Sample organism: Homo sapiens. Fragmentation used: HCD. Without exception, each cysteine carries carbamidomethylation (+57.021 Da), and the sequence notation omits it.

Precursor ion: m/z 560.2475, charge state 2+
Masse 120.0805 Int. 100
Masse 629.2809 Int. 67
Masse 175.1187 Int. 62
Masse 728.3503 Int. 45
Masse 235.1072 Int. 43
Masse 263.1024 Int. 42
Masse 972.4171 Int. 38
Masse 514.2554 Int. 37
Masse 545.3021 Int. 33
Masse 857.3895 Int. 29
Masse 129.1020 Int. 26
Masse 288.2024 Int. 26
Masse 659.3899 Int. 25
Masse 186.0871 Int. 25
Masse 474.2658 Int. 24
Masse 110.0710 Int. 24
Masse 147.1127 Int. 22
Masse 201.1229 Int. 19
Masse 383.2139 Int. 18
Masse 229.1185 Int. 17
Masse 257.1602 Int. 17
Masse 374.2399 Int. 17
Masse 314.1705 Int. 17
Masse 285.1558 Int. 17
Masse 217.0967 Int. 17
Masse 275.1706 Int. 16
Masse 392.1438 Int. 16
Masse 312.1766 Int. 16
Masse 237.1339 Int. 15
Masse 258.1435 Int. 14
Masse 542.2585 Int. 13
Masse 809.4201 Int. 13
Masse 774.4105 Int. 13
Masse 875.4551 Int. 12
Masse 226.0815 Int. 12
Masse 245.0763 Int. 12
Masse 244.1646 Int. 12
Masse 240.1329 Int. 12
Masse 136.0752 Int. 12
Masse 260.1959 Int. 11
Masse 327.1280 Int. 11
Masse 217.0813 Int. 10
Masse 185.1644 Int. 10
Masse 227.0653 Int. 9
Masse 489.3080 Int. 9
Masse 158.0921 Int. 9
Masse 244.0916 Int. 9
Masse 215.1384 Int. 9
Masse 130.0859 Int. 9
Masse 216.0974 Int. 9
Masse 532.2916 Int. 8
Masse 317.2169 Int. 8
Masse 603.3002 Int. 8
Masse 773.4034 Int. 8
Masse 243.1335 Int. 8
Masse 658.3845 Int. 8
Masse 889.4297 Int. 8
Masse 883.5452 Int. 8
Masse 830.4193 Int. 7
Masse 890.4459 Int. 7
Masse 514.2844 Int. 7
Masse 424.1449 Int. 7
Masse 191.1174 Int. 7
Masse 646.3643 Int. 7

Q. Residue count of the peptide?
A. 9 residues in total.

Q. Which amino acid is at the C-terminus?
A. R, that is, arginine.

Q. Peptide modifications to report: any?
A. None to report.

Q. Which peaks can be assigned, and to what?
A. 175.1187 = y1 +R, 312.1766 = y2 +H, 383.2139 = y3 +A, 514.2554 = y4 +M, 629.2809 = y5 +D, 728.3503 = y6 +V, 857.3895 = y7 +E, 972.4171 = y8 +D, 263.1024 = b2 +FD, 392.1438 = b3 +E, 158.0921 = y1-17, 235.1072 = a2, 201.1229 = int. EV-28, 217.0813 = int. DE-28, 227.0653 = int. DE-18, 229.1185 = int. EV, 245.0763 = int. DE, 110.0710 = imm H, 120.0805 = imm F

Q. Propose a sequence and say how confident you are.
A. FDEVDMAHR (confidence 99%)

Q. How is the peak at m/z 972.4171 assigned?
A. m/z 972.4171 is assigned as y8, that is, the last 8 residues (DEVDMAHR), charge 1+.

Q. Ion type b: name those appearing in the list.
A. b2 and b3.